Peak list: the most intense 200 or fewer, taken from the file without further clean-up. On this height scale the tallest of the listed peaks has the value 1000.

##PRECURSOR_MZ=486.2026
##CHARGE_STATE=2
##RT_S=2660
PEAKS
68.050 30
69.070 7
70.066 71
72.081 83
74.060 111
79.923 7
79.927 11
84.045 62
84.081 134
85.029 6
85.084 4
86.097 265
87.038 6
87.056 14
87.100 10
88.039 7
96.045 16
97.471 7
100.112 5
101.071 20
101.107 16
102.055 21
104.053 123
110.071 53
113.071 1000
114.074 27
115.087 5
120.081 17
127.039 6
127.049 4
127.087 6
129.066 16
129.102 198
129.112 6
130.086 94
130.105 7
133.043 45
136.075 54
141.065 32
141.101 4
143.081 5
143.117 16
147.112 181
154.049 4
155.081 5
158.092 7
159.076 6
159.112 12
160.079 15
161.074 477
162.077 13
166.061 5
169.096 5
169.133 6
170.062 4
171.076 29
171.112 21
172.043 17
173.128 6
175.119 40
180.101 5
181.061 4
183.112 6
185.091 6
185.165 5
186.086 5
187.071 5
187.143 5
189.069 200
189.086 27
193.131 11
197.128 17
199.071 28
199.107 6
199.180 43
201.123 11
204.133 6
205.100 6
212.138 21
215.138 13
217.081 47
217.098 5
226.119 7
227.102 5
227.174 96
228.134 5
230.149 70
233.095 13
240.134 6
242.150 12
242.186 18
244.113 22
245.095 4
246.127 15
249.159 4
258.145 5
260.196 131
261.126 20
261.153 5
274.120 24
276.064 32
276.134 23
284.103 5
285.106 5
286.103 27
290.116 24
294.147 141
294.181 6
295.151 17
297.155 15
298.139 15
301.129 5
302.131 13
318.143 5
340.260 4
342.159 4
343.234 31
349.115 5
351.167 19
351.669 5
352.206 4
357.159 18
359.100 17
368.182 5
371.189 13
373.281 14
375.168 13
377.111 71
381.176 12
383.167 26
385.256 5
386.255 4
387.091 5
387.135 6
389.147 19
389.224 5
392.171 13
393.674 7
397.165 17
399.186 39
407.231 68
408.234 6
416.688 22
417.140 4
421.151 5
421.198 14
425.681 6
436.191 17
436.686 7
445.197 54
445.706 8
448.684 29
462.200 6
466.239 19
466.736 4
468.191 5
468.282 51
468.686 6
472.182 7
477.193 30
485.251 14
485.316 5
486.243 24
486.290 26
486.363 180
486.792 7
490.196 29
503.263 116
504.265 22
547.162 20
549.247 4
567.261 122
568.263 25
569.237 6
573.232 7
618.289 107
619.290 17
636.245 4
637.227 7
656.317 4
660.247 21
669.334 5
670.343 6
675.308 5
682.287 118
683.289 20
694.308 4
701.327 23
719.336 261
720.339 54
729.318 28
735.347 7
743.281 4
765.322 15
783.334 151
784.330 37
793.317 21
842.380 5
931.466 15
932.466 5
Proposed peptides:
1. GMTDC(+57.02)LM(+15.99)K | 0.99
Chemical formula: C37H66N10O14S3
Error: -1.6 ppm
Intensity explained: 51%
Cleavages seen: 6 of 7
From protein: Mitochondrial glutamate carrier 2 (Slc25a18, Q9DB41)
Marked peaks:
mz,ion
74.060,imm. T
84.081,imm. K-NH3
85.084,imm. K-NH3 isotope
86.097,imm. L/I
87.100,imm. L/I isotope
88.039,imm. D
101.107,imm. K
104.053,imm. M
129.102,y1-H2O
130.086,y1-NH3
130.105,y1-H2O isotope
133.043,imm. C(cam)
147.112,y1
161.074,a2
162.077,a2 isotope
189.069,b2
230.149,y2-CH4SO
276.134,y2-H2O
290.116,b3
294.147,y2
295.151,y2 isotope
343.234,y3-CH4SO
359.100,int(TDC(+57.02)-H2O)
377.111,int(TDC(+57.02))
383.167,y6-H2O++
387.135,b4-H2O
389.147,int(DC(+57.02)L)
392.171,y6++
407.231,y3
408.234,y3 isotope
448.684,y7-H2O++
477.193,parent-H2O++
490.196,int(TDC(+57.02)L)
503.263,y4-CH4SO
504.265,y4-CH4SO isotope
547.162,b5-H2O
549.247,y4-H2O
567.261,y4
568.263,y4 isotope
618.289,y5-CH4SO
619.290,y5-CH4SO isotope
660.247,b6-H2O
682.287,y5
683.289,y5 isotope
719.336,y6-CH4SO
720.339,y6-CH4SO isotope
765.322,y6-H2O
783.334,y6

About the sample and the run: Source species: Mus musculus. Experimental condition: genotype: wild type. Proteolytic enzyme: trypsin. Precursors were fragmented using HCD; instrument: Q Exactive Plus.